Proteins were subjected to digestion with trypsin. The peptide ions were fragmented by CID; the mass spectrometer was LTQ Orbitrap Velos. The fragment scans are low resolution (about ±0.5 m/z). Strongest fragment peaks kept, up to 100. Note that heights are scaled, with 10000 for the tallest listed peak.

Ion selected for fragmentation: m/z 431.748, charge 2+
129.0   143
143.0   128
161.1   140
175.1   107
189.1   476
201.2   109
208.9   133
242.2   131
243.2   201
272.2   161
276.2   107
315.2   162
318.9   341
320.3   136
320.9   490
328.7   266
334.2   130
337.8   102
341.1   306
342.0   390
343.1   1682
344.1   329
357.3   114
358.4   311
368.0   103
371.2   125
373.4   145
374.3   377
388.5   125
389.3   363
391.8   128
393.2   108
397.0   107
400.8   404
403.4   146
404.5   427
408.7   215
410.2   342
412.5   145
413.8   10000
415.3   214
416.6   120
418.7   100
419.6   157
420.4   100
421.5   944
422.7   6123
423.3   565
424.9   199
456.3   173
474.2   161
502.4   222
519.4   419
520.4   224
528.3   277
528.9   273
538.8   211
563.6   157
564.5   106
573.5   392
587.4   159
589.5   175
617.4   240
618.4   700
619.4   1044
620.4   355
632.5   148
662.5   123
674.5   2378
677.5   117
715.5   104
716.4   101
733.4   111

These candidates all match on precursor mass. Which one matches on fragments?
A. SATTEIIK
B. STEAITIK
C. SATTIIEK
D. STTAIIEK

Answer: D

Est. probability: 99%
Explained peaks: 422.7 prec-H2O²⁺, 674.5 y6, 343.1 b4-H2O, 189.1 b2, 573.5 y5, 389.3 y3, 502.4 y4